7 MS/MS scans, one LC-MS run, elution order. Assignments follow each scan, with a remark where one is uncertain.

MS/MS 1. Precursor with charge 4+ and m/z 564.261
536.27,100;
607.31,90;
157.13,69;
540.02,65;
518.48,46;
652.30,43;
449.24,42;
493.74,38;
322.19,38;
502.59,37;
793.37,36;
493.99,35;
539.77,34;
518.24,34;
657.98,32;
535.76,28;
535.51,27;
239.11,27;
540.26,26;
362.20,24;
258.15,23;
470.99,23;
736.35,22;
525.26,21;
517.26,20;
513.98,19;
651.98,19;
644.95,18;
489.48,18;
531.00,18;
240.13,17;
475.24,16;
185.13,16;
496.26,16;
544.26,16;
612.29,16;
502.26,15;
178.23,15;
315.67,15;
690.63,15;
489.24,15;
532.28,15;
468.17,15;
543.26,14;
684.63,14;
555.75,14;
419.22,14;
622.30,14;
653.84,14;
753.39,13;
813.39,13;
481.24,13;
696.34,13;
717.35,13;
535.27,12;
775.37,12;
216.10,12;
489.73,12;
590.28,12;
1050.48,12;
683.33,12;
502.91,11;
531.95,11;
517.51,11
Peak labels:
a2: 157.13
b2: 185.13
y2-NH3: 258.15
b3: 322.19
y3: 362.20
y4: 449.24
y14(3+): 502.26
y5: 536.27
parent-H3PO4(4+): 539.77
parent-H3PO4(4+) 13C: 540.02
y6-NH3: 590.28
y6: 607.31
y17(3+): 644.95
y12(2+): 653.84
y18(3+): 690.63
y7: 736.35
y8-H2O: 775.37
y8: 793.37
y10: 1050.48
Assignment: ALHTC[+57.0215]S[+79.9663]PTKKEQGEASSSQK - probable; ALHT[+79.9663]C[+57.0215]SPTKKEQGEASSSQK - unlikely
The fragments leave the site open.
Order taken from the database: A1-L2, T4-S6, P7-T8, E11-Q12, S18-K20

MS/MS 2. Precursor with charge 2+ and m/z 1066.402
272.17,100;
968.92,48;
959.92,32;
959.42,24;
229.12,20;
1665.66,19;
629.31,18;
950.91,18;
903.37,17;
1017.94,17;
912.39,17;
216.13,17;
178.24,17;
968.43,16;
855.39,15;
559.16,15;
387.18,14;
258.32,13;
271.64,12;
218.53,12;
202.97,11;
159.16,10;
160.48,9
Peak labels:
b2: 229.12
y2: 272.17
y6-H3PO4: 629.31
y16-H3PO4(2+): 903.37
y14: 1665.66
Assignment: IDAS[+79.9663]KNEEDEGHSNSS[+79.9663]PR - unlikely; IDASKNEEDEGHS[+79.9663]NSS[+79.9663]PR - unlikely; IDASKNEEDEGHSNS[+79.9663]S[+79.9663]PR - unlikely
The fragments leave the site open.

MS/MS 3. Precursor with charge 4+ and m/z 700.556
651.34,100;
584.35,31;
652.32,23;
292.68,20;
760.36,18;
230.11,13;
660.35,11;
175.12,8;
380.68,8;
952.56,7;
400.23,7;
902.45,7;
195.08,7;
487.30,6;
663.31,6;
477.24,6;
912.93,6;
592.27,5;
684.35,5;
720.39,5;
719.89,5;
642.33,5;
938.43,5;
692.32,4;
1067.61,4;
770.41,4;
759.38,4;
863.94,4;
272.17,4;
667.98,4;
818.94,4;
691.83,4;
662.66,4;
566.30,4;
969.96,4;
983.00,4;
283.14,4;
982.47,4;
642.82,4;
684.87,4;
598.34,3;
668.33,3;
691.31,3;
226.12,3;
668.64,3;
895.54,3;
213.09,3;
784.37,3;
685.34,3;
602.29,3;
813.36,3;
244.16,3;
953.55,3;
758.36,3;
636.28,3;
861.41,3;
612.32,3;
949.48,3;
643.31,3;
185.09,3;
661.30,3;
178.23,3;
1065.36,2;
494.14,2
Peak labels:
y1: 175.12
b2-NH3: 213.09
b2: 230.11
y2: 272.17
y5(2+): 292.68
y4: 487.30
y5: 584.35
y11(2+): 598.34
y14(2+): 719.89
y14(2+) 13C: 720.39
y15(2+): 770.41
y16(2+): 818.94
y8: 895.54
y9: 952.56
b9-H3PO4: 1065.36
Assignment: TQNSC[+57.0215]M[+15.9949]EES[+79.9663]PTAGDKDGPTLPSKPR - probable; TQNS[+79.9663]C[+57.0215]M[+15.9949]EESPTAGDKDGPTLPSKPR - unlikely
The fragments leave the site open.
Order taken from the database: T1-Q2, N3-S9, A12-D14, K15-D16, P18-L20, S22-K23

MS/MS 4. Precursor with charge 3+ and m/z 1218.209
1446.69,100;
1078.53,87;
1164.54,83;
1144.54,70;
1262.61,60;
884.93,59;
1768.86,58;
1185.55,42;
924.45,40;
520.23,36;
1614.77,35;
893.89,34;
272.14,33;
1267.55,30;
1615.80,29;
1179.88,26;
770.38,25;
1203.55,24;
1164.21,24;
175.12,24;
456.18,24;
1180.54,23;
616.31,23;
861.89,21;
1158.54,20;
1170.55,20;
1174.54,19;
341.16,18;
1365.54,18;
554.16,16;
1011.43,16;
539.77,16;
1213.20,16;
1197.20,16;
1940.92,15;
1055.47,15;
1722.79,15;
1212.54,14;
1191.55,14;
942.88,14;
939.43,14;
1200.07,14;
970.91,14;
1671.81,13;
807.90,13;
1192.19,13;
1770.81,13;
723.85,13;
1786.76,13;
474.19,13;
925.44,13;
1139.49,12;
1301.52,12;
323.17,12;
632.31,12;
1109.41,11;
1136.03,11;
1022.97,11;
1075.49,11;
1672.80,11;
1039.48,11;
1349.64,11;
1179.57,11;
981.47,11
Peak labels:
y1: 175.12
b2: 272.14
internal PGPA: 323.17
b3-H3PO4: 341.16
b4-H3PO4: 456.18
internal PGGHGN: 520.23
y12(2+): 539.77
b4: 554.16
y6: 616.31
y16(2+): 723.85
y8: 770.38
y18(2+): 807.90
y20(2+): 884.93
b17-H3PO4(2+): 893.89
y10: 924.45
b17(2+): 942.88
b19-H3PO4(2+): 970.91
y11: 981.47
b9-H3PO4: 1011.43
y12: 1078.53
b9: 1109.41
y26-NH3(2+): 1136.03
b10-H3PO4: 1139.49
y26(2+): 1144.54
parent-H3PO4(3+): 1185.55
y27-NH3(2+): 1200.07
parent-NH3(3+): 1212.54
y14: 1262.61
b11-H3PO4: 1267.55
y15: 1349.64
b11: 1365.54
y16: 1446.69
y18: 1614.77
y19: 1671.81
y20: 1768.86
b17-H3PO4: 1786.76
Assignment: RDS[+79.9663]DM[+15.9949]ASHIQQPGGHGNPGPAPSPSPGPGPGPGASER - possible; RDSDM[+15.9949]AS[+79.9663]HIQQPGGHGNPGPAPSPSPGPGPGPGASER - possible
The fragments leave the site open.

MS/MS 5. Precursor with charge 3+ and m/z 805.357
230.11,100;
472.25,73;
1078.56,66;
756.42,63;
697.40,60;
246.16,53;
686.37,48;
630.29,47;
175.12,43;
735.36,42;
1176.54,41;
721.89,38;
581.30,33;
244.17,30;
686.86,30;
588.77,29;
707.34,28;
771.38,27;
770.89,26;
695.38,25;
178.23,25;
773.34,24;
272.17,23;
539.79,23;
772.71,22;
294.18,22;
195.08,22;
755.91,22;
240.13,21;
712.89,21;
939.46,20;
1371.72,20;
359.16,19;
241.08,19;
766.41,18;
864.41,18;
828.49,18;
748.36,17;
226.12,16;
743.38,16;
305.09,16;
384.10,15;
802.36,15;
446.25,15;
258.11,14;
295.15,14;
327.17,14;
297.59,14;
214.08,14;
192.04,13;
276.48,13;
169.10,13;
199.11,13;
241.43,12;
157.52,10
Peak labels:
internal AP: 169.10
y1: 175.12
b2: 230.11
y2: 246.16
internal QE: 258.11
internal SC[+57.0215]G: 305.09
b3: 359.16
y4: 472.25
y10-H3PO4(2+): 539.79
y10(2+): 588.77
y11-H3PO4(2+): 630.29
y6: 697.40
y13-H3PO4(2+): 735.36
y14-H3PO4(2+): 770.89
y7: 864.41
y10-H3PO4: 1078.56
y10: 1176.54
Assignment: TQESC[+57.0215]GIAPLT[+79.9663]PSQS[+79.9663]PKPEAR - confident
Order taken from the database: T1-Q2, S4-T11, P12-Q14, P16-K17, P18-E19

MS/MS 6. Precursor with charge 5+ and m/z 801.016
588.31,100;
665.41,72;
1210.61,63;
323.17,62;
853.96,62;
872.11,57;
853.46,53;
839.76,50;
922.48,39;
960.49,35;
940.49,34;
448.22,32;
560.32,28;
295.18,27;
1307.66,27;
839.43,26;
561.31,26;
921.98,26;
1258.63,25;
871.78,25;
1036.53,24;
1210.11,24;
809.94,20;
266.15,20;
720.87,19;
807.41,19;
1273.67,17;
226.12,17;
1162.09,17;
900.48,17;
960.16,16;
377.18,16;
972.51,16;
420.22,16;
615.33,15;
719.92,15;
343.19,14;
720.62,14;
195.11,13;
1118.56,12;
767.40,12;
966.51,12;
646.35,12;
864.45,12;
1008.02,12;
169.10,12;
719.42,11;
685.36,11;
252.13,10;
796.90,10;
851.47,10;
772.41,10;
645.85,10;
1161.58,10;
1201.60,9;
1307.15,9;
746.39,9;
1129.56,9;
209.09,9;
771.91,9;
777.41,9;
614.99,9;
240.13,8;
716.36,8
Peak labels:
b2: 209.09
b4: 377.18
a5: 420.22
b5: 448.22
b6: 561.31
y6: 665.41
y14(2+): 719.42
y14(2+) 13C: 719.92
y17-NH3(2+): 851.47
Assignment: [-17.0265]-QPPAALIKPASS[+79.9663]PPSQSAS[+79.9663]PVKPPSPGTPALHVPAKPPR - unlikely; [-17.0265]-QPPAALIKPASS[+79.9663]PPSQSASPVKPPS[+79.9663]PGTPALHVPAKPPR - unlikely
The fragments leave the site open.

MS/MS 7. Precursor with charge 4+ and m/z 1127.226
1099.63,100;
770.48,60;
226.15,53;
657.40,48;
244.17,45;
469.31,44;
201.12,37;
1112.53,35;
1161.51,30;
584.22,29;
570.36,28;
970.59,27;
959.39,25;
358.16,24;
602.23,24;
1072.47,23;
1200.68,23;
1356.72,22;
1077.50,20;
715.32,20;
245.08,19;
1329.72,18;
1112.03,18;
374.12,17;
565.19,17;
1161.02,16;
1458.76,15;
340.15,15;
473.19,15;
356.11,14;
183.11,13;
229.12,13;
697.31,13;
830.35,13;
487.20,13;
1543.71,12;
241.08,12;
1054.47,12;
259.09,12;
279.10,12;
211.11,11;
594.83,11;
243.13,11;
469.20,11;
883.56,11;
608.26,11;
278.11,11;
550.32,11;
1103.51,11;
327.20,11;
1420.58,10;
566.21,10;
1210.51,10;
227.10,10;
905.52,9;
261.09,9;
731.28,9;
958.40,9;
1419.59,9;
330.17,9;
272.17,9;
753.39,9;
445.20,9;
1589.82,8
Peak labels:
a2: 201.12
b2-H2O: 211.11
y2-H2O: 226.15
internal PE: 227.10
b2: 229.12
internal EE-H2O: 241.08
internal EL: 243.13
y2: 244.17
internal ED: 245.08
internal EE: 259.09
internal EM: 261.09
internal YN: 278.11
internal YD: 279.10
internal TPK: 327.20
a3: 330.17
b3-H2O: 340.15
internal EED-H2O: 356.11
b3: 358.16
internal EED: 374.12
b4-H2O: 469.20
y4: 469.31
internal VEED: 473.19
b4: 487.20
y10(2+): 550.32
y5: 570.36
b5-H2O: 584.22
b5: 602.23
y6: 657.40
b6-H2O: 697.31
b6: 715.32
y7: 770.48
b7: 830.35
y8: 883.56
b8: 959.39
y9: 970.59
b9-H2O: 1054.47
b9: 1072.47
y10: 1099.63
y21-H3PO4(2+): 1161.02
y21-H3PO4(2+) 13C: 1161.51
y11: 1200.68
y12: 1329.72
b12-H2O: 1419.59
b12-H2O 13C: 1420.58
y13: 1458.76
y14: 1589.82
Assignment: EVEEDLDELYDSLEMYNPS[+79.9663]DS[+79.9663]GPEMEETESILSTPKPK - likely

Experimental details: The specimen is from Mus musculus. Mice were injected in the cortex or striatum with mouse alpha-synuclein preformed fibrils (PFFs) or monomeric alpha-synuclein as control to model early synucleinopathy. Phosphoproteomics of sensorimotor cortex homogenates 3 months post-injection compares PFF- versus monomer-injected animals for each injection site. Sample details: strain: C57; material: sensorimotor cortex homogenate; treatment: monomeric alpha-synuclein (control); time: 3 months post-injection; extract: phosphopeptide enrichment (PolyMAC). The sample was digested using trypsin. Tandem mass spectra were obtained on Orbitrap Fusion Lumos by means of HCD fragmentation.